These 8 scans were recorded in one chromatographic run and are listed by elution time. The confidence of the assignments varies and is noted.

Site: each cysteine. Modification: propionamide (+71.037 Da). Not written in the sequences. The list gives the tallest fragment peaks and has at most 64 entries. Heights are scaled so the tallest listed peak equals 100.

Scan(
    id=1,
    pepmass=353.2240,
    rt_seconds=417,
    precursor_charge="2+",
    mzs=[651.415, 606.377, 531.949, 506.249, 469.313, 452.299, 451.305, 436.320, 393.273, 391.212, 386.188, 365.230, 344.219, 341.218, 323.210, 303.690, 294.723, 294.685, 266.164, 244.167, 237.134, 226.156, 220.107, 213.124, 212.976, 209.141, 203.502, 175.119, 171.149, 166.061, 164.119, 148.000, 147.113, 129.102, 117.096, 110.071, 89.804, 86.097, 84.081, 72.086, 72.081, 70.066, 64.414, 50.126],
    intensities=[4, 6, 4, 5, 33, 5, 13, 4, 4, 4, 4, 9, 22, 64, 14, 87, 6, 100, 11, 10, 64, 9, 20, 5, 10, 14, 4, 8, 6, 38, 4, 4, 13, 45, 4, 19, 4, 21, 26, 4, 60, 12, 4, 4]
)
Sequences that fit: no confident match
Observed mass: 704.433 Da

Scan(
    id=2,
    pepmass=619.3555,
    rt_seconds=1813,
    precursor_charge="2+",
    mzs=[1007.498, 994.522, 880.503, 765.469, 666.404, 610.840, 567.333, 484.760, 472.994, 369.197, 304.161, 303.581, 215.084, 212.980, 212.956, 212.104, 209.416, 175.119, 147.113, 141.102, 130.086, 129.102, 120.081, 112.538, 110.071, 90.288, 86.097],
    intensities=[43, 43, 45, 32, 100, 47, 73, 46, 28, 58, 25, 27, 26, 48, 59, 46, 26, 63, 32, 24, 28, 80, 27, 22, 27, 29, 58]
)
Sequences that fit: unidentified
Observed mass: 1236.696 Da
Some peaks fit a peptide that may have been co-isolated: ASAEDVVVVHGR, 2+, precursor 619.83. Ions: y1 175.12, y3 369.20, y5 567.33, y6 666.40, y7 765.47, y8 880.50

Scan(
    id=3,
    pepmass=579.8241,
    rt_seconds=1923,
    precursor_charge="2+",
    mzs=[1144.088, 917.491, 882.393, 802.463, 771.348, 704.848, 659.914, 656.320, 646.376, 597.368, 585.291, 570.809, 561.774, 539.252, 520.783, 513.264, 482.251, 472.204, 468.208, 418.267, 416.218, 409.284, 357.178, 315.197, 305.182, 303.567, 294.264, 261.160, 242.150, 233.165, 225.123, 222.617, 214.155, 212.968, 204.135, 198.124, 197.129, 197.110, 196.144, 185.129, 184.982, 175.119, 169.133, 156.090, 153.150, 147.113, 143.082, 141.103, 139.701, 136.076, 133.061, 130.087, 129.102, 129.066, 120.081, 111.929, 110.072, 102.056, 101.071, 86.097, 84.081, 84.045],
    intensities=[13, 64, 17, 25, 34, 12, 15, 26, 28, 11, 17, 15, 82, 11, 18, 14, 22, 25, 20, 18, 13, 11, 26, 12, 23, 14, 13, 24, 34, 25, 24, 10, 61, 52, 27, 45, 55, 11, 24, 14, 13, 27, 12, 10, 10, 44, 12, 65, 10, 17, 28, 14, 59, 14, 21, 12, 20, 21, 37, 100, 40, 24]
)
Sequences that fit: unassigned
Observed mass: 1157.634 Da

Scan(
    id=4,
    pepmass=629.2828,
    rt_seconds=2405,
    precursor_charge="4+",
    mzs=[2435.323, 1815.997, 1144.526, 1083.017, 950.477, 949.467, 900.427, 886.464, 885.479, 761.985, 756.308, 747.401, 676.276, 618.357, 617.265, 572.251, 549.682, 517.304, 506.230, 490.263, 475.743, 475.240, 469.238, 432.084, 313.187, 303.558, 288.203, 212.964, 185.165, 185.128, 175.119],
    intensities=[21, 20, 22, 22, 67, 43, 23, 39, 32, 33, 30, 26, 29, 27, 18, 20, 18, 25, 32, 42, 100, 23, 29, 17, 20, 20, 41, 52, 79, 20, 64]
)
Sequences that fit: not identified
Observed mass: 2513.102 Da

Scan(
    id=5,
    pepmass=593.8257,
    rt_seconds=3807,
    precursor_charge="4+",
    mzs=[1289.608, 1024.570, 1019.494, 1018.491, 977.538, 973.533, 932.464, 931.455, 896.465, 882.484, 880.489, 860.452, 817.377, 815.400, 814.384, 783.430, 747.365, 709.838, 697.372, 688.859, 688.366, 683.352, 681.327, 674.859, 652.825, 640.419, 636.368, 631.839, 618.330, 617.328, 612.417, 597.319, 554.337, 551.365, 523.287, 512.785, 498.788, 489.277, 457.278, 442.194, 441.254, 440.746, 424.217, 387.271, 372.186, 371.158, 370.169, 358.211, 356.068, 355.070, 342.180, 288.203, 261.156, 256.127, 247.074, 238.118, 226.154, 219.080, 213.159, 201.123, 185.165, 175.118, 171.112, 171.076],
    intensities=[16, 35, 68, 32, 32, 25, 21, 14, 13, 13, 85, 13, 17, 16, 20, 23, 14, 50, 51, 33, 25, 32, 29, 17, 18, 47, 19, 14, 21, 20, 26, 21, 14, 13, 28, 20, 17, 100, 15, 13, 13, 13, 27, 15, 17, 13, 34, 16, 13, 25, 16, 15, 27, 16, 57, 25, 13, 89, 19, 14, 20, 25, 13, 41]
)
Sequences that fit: no peptide assigned
Observed mass: 2371.274 Da

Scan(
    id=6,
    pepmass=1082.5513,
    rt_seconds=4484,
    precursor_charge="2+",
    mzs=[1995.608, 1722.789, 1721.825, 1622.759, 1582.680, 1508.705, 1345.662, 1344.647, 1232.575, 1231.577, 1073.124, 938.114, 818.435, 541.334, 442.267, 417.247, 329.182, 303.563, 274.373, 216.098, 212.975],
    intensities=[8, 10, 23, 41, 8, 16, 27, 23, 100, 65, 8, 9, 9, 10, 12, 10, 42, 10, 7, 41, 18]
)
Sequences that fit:
- TNLIVNYLPQNM[+15.9949]TQEELK 0.90
Mods: oxidation on M12; Observed mass: 2163.088 Da
Fragment matches:
216.10  b2
329.18  b3
442.27  b4
541.33  b5
818.44  b7

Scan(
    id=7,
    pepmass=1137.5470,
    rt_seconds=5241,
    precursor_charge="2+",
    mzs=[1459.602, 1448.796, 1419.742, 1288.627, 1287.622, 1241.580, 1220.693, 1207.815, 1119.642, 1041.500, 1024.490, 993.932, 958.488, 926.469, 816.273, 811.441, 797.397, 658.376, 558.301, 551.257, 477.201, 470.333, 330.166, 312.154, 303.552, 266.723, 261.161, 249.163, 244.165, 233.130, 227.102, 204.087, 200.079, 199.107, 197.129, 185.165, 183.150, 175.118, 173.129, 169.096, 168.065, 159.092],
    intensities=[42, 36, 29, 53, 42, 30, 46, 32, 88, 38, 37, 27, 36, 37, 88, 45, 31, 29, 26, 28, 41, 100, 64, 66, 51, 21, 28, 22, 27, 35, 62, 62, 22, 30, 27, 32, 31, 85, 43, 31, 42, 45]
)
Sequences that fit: no reliable match
Observed mass: 2273.079 Da

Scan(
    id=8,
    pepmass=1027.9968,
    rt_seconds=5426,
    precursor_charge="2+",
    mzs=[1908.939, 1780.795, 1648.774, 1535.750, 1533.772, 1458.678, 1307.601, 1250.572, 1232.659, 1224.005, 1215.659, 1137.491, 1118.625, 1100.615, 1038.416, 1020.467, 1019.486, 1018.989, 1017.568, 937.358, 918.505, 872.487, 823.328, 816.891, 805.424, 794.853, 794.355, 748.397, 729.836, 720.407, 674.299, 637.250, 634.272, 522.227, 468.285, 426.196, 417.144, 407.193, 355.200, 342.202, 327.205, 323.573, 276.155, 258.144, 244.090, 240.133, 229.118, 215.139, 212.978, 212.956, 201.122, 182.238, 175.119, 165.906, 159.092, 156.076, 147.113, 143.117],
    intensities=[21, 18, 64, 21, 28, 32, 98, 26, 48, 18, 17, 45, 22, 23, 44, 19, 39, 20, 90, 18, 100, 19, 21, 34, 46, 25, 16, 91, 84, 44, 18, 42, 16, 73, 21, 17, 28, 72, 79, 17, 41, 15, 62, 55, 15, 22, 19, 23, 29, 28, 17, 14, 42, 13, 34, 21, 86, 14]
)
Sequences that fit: no peptide assigned
Observed mass: 2053.979 Da

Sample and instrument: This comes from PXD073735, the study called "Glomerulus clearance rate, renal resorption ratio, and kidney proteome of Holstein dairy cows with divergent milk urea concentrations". Origin (species): Bos taurus. Protease for the digest: trypsin. Note that the instrument was Q Exactive HF.